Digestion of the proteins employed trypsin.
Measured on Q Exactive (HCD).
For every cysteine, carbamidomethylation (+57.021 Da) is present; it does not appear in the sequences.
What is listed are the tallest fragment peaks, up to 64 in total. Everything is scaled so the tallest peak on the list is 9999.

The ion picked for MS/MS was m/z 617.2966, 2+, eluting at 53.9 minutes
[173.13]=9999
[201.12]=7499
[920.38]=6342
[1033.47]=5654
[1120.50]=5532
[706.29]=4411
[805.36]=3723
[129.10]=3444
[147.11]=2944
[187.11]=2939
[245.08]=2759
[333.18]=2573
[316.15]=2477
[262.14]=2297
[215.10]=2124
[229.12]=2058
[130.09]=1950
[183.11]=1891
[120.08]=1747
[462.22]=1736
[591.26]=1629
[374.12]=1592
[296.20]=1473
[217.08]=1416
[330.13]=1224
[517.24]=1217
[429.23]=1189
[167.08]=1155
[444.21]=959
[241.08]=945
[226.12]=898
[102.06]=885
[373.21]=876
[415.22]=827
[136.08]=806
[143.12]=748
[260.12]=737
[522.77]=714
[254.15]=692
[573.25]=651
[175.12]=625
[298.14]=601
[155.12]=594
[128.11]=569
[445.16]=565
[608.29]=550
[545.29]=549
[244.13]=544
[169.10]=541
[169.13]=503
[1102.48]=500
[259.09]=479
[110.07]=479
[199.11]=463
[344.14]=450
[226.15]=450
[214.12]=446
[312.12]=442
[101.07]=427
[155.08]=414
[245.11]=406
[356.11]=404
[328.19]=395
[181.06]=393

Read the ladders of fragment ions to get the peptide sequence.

The precursor at m/z 617.2966, charge 2+, has a neutral mass of 1232.579 Da.

Start at 19.018 (water plus a proton) and follow the y series from the C-terminus:
y1 147.11: +128.09 = K
y2 262.14: +115.03 = D
y3 333.18: +71.04 = A
y4 462.22: +129.04 = E
y5 591.26: +129.04 = E
y6 706.29: +115.03 = D
y7 805.36: +99.07 = V
y8 920.38: +115.02 = D
y9 1033.47: +113.09 = L/I
y10 1120.50: +87.03 = S
Taking the last y ion from MH+ leaves 113.09 = L/I

b ladder as read from the N-terminus, with a proton (1.007) as the base:
b2 201.12: +200.11 = a gap (could be L/I + S, or T + V, in either order)
b4 429.23: +228.11 = a gap (could be D + L/I, or E + V, or M + P, in either order)

For the matched peptide, ISLDVDEEADK, the calculated mass is 1232.577 Da. The steps do not tell L from I, so the letters chosen there are not shown by the ladders.

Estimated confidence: 99%
Peak annotations: 147.11 [y1]; 262.14 [y2]; 333.18 [y3]; 462.22 [y4]; 591.26 [y5]; 706.29 [y6]; 805.36 [y7]; 920.38 [y8]; 1033.47 [y9]; 517.24 [y9(2+)]; 1120.50 [y10]; 201.12 [b2]; 429.23 [b4]; 129.10 [y1-H2O]; 130.09 [y1-NH3]; 244.13 [y2-H2O]; 245.11 [y2-NH3]; 316.15 [y3-NH3]; 444.21 [y4-H2O]; 573.25 [y5-H2O]; 1102.48 [y10-H2O]; 183.11 [b2-H2O]; 296.20 [b3-H2O]; 173.13 [a2]; 608.29 [precursor-H2O(2+)]; 187.11 [int DV-CO]; 215.10 [int DV]; 217.08 [int DE-CO]; 229.12 [int LD]; 241.08 [int EE-H2O]; 245.08 [int DE]; 259.09 [int EE]; 328.19 [int LDV]; 330.13 [int DVD]; 344.14 [int VDE]; 356.11 [int DEE-H2O]; 374.12 [int DEE]; 415.22 [int SLDV]; 445.16 [int DEEA]; 102.06 [imm. E]